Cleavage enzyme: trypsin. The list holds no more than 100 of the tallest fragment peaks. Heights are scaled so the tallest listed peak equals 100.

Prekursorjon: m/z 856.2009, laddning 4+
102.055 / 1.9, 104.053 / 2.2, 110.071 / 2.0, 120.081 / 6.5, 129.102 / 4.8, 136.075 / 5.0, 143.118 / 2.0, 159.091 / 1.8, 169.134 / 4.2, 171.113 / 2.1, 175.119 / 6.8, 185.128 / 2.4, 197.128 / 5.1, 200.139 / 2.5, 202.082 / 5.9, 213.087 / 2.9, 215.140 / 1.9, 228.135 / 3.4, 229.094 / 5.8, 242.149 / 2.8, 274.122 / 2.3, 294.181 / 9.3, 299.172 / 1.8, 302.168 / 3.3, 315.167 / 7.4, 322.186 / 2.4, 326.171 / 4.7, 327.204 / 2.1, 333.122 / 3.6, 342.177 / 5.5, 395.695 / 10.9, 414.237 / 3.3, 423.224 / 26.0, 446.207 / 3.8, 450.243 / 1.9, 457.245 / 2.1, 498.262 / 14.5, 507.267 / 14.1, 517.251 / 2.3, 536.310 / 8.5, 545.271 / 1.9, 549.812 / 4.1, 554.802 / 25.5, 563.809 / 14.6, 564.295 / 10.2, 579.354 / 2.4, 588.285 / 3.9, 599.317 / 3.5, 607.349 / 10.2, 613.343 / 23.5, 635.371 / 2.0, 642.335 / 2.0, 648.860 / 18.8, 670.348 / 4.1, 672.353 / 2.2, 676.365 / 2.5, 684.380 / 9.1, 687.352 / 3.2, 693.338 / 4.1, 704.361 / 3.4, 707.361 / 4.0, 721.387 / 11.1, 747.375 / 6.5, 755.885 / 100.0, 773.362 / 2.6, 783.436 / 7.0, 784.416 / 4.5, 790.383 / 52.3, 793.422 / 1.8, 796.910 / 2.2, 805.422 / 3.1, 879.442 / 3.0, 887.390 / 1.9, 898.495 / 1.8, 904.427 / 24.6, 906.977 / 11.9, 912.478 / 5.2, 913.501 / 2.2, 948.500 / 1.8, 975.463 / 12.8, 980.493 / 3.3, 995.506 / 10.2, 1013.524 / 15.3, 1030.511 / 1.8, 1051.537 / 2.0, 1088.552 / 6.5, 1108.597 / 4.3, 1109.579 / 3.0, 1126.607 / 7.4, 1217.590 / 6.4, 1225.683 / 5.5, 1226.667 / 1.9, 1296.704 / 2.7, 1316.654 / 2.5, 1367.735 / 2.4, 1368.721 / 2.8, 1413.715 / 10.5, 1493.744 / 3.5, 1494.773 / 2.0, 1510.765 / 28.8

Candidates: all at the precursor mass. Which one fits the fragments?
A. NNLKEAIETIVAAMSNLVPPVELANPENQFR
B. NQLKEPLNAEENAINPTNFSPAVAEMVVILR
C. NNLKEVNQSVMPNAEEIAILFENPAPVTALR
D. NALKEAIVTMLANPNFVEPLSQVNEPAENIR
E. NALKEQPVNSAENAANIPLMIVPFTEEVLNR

Selected: A, NNLKEAIETIVAAMSNLVPPVELANPENQFR. b and y ions that find a matching peak: 35 for A, 1 for B, 5 for C, 3 for D and 4 for E.

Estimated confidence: 0.99
Labelled peaks:
755.885  y13²⁺
790.383  y6
1510.765  y13
423.224  int(PPVE)
554.802  b10-H2O²⁺
904.427  y7
613.343  b11²⁺
648.860  b12²⁺
1013.524  b9
563.809  b10²⁺
498.262  b9-H2O²⁺
507.267  b9²⁺
975.463  y8
906.977  b17²⁺
395.695  y6²⁺
1413.715  y12
564.295  y4
995.506  b9-H2O
607.349  int(PPVELA)
294.181  int(VPP)
684.380  b13²⁺
536.310  int(PPVEL)
315.167  int(SNL)
1126.607  b10
783.436  b7
175.119  y1
747.375  y13-NH3²⁺
1088.552  y9
120.081  imm(F)
1217.590  y10
202.082  int(SN)
229.094  b2
1225.683  b11
342.177  b3
912.478  b8
197.128  int(VP)
326.171  int(PVE)
784.416  b15-H2O²⁺
1108.597  b10-H2O
169.134  int(VP-CO)
693.338  y5
670.348  b6
707.361  y12²⁺
446.207  int(MSNL)
333.122  int(MSN)
1493.744  y13-NH3
599.317  b5
228.135  int(NL)
414.237  int(SNLV)
805.422  y14²⁺
1109.579  b10-NH3
242.149  int(VAA)
1296.704  b12
773.362  y6-NH3
1316.654  y11
200.139  int(NL-CO)
322.186  y2
1367.735  b13
185.128  int(AI)
274.122  int(AAM)
796.910  y14-NH3²⁺
104.053  imm(M)
327.204  int(NLV)
171.113  int(VA)
143.118  int(VA-CO)
215.140  int(TI)
102.055  imm(E)
450.243  y3
887.390  y7-NH3
299.172  int(LAN)
793.422  b15²⁺